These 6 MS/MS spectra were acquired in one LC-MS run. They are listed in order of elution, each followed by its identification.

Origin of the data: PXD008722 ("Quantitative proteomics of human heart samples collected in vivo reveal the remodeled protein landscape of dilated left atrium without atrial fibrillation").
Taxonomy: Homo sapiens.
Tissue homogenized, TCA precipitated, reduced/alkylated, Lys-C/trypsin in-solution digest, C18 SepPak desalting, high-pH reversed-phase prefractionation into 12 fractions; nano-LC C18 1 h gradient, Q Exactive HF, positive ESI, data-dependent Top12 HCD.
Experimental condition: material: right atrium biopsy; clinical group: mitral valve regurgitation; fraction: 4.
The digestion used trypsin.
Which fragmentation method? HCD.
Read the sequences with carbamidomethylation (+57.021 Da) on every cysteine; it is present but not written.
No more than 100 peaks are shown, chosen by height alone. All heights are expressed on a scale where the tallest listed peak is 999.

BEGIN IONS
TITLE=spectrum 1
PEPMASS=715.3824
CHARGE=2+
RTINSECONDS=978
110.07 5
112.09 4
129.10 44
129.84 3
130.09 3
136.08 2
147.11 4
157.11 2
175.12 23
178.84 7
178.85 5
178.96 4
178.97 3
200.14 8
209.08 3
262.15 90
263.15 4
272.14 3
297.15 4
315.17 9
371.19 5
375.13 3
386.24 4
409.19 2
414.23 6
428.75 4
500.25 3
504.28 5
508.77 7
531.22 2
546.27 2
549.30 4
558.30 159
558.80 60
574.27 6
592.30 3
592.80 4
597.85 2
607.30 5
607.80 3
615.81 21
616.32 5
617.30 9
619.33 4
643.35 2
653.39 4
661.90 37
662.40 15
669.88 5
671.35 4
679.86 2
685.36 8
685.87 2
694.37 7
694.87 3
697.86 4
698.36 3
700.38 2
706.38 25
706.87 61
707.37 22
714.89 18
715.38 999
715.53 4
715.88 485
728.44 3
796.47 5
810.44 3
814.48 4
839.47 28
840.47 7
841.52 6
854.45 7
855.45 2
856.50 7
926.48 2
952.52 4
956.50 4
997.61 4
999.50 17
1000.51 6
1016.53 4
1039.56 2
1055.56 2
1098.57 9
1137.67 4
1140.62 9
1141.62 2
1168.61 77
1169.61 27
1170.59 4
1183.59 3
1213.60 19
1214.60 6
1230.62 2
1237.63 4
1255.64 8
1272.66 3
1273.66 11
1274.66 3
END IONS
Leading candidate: AKDVCPVRLESR
Est. probability: 99%
Lower-ranked matches: none close
Assignments:
y1: 175.12
y2: 262.15
y4: 504.28
y7: 856.50
y7++: 428.75
y8: 1016.53
y8++: 508.77
y9++: 558.30
y10: 1230.62
y10++: 615.81
y11++: 679.86
b2: 200.14
b3: 315.17
b4: 414.23
b5: 574.27
b8: 926.48
b9: 1039.56
b10: 1168.61
b11: 1255.64
y1-H2O: 157.11
y5-NH3: 643.35
y7-NH3: 839.47
y8-NH3: 999.50
y8-NH3++: 500.25
y9-NH3: 1098.57
y9-H2O++: 549.30
y10-NH3: 1213.60
y10-NH3++: 607.30
y11-NH3++: 671.35
b3-H2O: 297.15
b11-H2O: 1237.63
a4: 386.24
a5: 546.27
a10: 1140.62
precursor-H2O++: 706.38
precursor-NH3++: 706.87
precursor++: 715.38
int. DVC: 375.13
imm. R-NH3: 112.09
y2 M+1: 263.15
y9++ M+1: 558.80
y10-NH3++ M+1: 607.80
y10++ M+1: 616.32
precursor-NH3++ M+1: 707.37
precursor++ M+1: 715.88
y7-NH3 M+1: 840.47
y8-NH3 M+1: 1000.51
a10 M+1: 1141.62
b10 M+1: 1169.61
y10-NH3 M+1: 1214.60

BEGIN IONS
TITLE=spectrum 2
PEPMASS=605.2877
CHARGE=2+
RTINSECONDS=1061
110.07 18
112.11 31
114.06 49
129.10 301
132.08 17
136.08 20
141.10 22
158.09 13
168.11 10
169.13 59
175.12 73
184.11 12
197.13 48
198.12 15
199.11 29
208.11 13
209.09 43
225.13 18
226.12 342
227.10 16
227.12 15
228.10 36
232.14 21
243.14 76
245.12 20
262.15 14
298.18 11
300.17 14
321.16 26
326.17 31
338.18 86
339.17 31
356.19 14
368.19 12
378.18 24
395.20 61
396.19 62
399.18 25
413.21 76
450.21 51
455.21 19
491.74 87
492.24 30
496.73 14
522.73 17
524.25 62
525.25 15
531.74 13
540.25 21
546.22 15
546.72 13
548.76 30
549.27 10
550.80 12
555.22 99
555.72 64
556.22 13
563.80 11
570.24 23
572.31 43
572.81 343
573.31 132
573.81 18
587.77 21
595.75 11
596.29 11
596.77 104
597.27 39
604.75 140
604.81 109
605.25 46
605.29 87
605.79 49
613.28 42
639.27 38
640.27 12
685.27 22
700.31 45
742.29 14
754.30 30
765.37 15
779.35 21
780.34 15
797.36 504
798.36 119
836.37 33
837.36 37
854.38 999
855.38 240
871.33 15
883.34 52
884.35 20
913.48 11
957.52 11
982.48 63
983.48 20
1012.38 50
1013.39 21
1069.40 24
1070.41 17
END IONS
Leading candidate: [Acetyl]-ANKGPSYGMSR
Est. probability: 99%
Lower-ranked matches: none close
Assignments:
y1: 175.12
y2: 262.15
y4: 450.21
y5: 613.28
y6: 700.31
y7: 797.36
y7++: 399.18
y8: 854.38
y9: 982.48
y9++: 491.74
y10++: 548.76
b1: 114.06
b2: 228.10
b3: 356.19
b4: 413.21
y1-NH3: 158.09
y2-NH3: 245.12
y7-H2O: 779.35
y7-NH3: 780.34
y8-H2O: 836.37
y8-NH3: 837.36
y10-NH3++: 540.25
b3-H2O: 338.18
b3-NH3: 339.17
b4-H2O: 395.20
b4-NH3: 396.19
precursor-NH3++: 596.77
int. NK: 243.14
int. NKG: 300.17
imm. Y: 136.08
y9++ M+1: 492.24
y10++ M+1: 549.27
precursor-NH3++ M+1: 597.27
y7 M+1: 798.36
y8 M+1: 855.38
y9 M+1: 983.48

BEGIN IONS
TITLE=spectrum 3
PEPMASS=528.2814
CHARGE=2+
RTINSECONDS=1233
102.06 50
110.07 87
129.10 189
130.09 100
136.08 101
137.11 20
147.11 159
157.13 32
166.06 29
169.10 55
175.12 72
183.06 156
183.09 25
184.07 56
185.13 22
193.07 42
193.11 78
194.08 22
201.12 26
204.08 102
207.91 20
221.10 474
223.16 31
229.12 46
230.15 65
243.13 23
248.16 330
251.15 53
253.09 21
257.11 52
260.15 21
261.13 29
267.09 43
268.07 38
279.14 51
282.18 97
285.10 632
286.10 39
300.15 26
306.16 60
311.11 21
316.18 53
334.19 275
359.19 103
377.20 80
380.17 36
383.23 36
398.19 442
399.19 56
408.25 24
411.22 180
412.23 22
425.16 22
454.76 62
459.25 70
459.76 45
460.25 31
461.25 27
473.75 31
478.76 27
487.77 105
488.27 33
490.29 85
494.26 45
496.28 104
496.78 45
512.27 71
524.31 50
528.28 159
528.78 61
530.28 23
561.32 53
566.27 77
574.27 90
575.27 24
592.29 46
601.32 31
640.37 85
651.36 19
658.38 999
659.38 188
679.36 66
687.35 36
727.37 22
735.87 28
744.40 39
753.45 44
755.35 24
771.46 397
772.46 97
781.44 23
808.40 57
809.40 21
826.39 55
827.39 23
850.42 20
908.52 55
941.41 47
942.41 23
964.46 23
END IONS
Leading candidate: M[Oxidation]HLPALETK
Est. probability: 99%
Lower-ranked matches: none close
Assignments:
y1: 147.11
y2: 248.16
y3: 377.20
y4: 490.29
y5: 561.32
y6: 658.38
y7: 771.46
y8: 908.52
y8++: 454.76
b2: 285.10
b3: 398.19
b5: 566.27
b6: 679.36
b7: 808.40
y1-H2O: 129.10
y1-NH3: 130.09
y2-H2O: 230.15
y3-H2O: 359.19
y6-H2O: 640.37
y7-H2O: 753.45
b2-CH4SO: 221.10
b2-H2O: 267.09
b3-CH4SO: 334.19
b3-H2O: 380.17
b7-CH4SO: 744.40
a2: 257.11
a6: 651.36
precursor-CH4SO++: 496.28
precursor++: 528.28
int. AL-CO: 157.13
int. PA: 169.10
int. AL: 185.13
int. HL-CO: 223.16
int. LE: 243.13
int. HL: 251.15
int. LPA: 282.18
int. PALE: 411.22
int. PALET: 512.27
imm. E: 102.06
imm. H: 110.07
b2 M+1: 286.10
b3 M+1: 399.19
int. PALE M+1: 412.23
precursor-CH4SO++ M+1: 496.78
precursor++ M+1: 528.78
y6 M+1: 659.38
y7 M+1: 772.46
b7 M+1: 809.40

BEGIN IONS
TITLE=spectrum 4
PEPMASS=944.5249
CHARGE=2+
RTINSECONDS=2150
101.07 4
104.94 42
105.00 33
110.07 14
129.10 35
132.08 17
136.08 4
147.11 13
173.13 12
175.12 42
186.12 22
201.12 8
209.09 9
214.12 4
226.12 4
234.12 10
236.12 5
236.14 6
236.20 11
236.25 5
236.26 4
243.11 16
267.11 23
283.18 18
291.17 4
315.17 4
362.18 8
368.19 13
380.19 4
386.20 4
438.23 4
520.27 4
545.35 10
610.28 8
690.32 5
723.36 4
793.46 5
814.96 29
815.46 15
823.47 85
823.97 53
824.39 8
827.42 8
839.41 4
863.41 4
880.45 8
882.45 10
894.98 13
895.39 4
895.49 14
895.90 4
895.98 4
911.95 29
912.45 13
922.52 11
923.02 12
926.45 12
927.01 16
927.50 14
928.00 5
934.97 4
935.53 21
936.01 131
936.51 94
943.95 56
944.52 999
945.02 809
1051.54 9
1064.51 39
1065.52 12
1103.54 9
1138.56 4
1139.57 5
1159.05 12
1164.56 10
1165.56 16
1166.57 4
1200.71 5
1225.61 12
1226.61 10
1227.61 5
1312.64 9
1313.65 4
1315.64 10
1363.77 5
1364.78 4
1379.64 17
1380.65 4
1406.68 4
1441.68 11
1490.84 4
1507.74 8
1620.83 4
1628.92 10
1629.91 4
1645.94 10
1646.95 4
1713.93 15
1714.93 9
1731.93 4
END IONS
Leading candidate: NQPGKYSQLVVETIRR
Est. probability: 90%
Lower-ranked matches: none close
Assignments:
y1: 175.12
y4: 545.35
y10: 1200.71
y11: 1363.77
y14: 1645.94
y14++: 823.47
b2: 243.11
b15: 1713.93
y14-NH3: 1628.92
y14-NH3++: 814.96
precursor-H2O++: 935.53
precursor-NH3++: 936.01
precursor++: 944.52
int. PGK: 283.18
imm. Q: 101.07
imm. Y: 136.08
y14-NH3++ M+1: 815.46
y14++ M+1: 823.97
precursor-NH3++ M+1: 936.51
precursor++ M+1: 945.02
y11 M+1: 1364.78
y14-NH3 M+1: 1629.91
y14 M+1: 1646.95
b15 M+1: 1714.93

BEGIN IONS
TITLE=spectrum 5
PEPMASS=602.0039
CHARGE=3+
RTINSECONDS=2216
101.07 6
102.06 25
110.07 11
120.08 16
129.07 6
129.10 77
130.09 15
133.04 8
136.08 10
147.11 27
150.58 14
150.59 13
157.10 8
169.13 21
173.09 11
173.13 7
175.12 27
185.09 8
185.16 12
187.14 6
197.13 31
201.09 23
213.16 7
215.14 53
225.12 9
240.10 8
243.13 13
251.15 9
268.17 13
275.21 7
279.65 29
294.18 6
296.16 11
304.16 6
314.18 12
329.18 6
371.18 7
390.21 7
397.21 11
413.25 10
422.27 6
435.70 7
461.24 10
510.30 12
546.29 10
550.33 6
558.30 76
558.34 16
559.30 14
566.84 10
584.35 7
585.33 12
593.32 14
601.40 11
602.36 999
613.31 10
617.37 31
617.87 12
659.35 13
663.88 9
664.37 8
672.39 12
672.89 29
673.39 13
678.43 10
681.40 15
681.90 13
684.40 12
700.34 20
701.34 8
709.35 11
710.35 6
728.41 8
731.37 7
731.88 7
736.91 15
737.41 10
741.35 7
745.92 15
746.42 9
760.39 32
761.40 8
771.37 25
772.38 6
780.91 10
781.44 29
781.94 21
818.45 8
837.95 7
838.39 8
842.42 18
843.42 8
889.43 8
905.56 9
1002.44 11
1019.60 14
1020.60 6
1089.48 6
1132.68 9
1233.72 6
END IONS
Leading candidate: ELAEQTLNNIKQFKK
Est. probability: 99%
Lower-ranked matches: none close
Assignments:
y1: 147.11
y2: 275.21
y3: 422.27
y4: 550.33
y5: 678.43
y7: 905.56
y8: 1019.60
y8++: 510.30
y9: 1132.68
y9++: 566.84
y10: 1233.72
y10++: 617.37
y11++: 681.40
y12++: 745.92
y13++: 781.44
b2: 243.13
y1-H2O: 129.10
y1-NH3: 130.09
y9-NH3++: 558.34
y11-H2O++: 672.39
y11-NH3++: 672.89
y12-H2O++: 736.91
b2-H2O: 225.12
b3-H2O: 296.16
a1: 102.06
a2: 215.14
int. TLN: 329.18
imm. Q: 101.07
imm. F: 120.08
y10++ M+1: 617.87
y11-NH3++ M+1: 673.39
y11++ M+1: 681.90
y12-H2O++ M+1: 737.41
y12++ M+1: 746.42
y13++ M+1: 781.94
y8 M+1: 1020.60

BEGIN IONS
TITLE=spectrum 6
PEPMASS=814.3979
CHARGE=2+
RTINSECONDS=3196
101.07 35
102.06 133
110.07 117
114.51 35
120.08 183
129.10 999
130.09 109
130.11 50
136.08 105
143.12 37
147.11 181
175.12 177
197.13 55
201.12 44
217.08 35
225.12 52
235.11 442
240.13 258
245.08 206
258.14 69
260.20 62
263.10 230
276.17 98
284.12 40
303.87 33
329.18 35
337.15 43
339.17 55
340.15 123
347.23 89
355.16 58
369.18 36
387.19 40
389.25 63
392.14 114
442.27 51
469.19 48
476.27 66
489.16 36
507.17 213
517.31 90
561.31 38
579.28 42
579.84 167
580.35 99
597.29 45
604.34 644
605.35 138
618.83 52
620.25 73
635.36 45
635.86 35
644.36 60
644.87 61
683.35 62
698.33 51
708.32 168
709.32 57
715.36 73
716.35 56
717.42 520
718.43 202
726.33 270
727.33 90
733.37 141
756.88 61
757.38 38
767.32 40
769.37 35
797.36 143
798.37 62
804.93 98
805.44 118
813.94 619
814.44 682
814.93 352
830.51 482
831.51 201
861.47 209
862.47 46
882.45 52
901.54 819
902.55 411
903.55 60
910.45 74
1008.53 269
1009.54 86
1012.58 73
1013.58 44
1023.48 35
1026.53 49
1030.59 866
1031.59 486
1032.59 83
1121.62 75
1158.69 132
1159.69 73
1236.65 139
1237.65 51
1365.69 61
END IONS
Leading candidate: DFEDLFKQEESLK
Est. probability: 99%
Lower-ranked matches: none close
Assignments:
y1: 147.11
y2: 260.20
y3: 347.23
y4: 476.27
y6: 733.37
y7: 861.47
y8: 1008.53
y9: 1121.62
y9++: 561.31
y10: 1236.65
y10++: 618.83
y11: 1365.69
y11++: 683.35
y12++: 756.88
b2: 263.10
b3: 392.14
b4: 507.17
b5: 620.25
b6: 767.32
b8: 1023.48
y1-H2O: 129.10
y1-NH3: 130.09
y6-H2O: 715.36
y6-NH3: 716.35
b4-H2O: 489.16
a2: 235.11
int. LFKQ: 517.31
imm. Q: 101.07
imm. E: 102.06
imm. F: 120.08
y1-H2O M+1: 130.11
y12++ M+1: 757.38
y7 M+1: 862.47
y8 M+1: 1009.54
y10 M+1: 1237.65